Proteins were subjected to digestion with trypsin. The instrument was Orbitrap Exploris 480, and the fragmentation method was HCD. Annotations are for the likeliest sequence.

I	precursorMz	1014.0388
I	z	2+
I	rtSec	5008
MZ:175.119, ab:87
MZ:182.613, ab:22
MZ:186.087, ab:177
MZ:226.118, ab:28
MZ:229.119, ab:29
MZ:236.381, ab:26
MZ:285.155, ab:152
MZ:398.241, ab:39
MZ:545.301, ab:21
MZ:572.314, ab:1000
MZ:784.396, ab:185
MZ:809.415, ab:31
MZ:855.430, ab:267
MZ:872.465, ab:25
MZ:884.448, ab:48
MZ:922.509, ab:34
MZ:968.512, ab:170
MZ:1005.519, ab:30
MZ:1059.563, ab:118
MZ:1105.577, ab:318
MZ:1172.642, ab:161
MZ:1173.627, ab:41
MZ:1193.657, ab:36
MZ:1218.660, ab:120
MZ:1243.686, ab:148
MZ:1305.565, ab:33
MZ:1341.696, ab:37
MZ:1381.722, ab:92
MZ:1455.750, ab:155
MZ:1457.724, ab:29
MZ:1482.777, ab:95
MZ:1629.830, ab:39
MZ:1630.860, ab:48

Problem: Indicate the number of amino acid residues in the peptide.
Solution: It contains 18 residues.

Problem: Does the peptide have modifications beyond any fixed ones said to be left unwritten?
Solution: No modification to report.

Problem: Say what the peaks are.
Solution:
mz,ion
175.12,y1
186.09,b2
285.16,b3
398.24,b4
545.30,b5
572.31,y5
784.40,y7
809.42,b7
855.43,y8
922.51,b8
968.51,y9
1005.52,prec-NH3++
1059.56,b9
1105.58,y10
1172.64,b10
1218.66,y11
1243.69,b11
1381.72,y12
1455.75,b13
1482.78,y13
1629.83,y14

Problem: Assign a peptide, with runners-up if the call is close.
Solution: GQVLFTYLHLAPDPAQTR 99%

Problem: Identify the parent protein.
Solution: Alanine dehydrogenase (Pden_1729, A1B2T2), residues 88 to 105.

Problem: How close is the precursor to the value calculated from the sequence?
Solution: The m/z calculates to 1014.0391, so the error is -0.3 ppm.